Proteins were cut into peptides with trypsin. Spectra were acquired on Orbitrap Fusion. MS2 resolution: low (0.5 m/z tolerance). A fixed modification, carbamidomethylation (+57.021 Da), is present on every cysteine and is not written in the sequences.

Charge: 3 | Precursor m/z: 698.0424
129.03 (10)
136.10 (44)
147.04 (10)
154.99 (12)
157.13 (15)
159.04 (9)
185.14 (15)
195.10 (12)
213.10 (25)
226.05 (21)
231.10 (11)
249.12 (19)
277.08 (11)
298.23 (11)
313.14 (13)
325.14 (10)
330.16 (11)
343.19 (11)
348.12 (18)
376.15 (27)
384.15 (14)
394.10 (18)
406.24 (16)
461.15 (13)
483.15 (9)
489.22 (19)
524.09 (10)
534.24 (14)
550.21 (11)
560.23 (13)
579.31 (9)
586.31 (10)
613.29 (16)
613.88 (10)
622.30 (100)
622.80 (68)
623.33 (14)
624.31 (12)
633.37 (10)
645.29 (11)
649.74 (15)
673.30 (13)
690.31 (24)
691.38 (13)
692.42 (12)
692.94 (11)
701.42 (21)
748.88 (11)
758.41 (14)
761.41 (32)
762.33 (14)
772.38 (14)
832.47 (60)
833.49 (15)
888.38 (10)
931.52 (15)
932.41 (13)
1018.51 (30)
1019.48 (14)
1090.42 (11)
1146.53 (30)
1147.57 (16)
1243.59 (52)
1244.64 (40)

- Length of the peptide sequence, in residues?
  Residues: 21.

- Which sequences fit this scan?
  #1 ETYLALGTPGASVAAGVQKMK (prob. 0.99)

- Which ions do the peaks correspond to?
  129.03 = y1-H2O, 136.10 = immonium Y, 147.04 = y1, 213.10 = b2-H2O, 231.10 = b2, 394.10 = b3, 406.24 = y3, 489.22 = b4-H2O, 534.24 = y4, 550.21 = a5, 560.23 = b5-H2O, 622.30 = y13++, 633.37 = y5, 690.31 = y6, 701.42 = y15++, 758.41 = y16++, 761.41 = y7, 762.33 = y7 13C, 832.47 = y8, 833.49 = y8 13C, 931.52 = y9, 1018.51 = y10, 1019.48 = y10 13C, 1146.53 = y12, 1147.57 = y12 13C, 1243.59 = y13, 1244.64 = y13 13C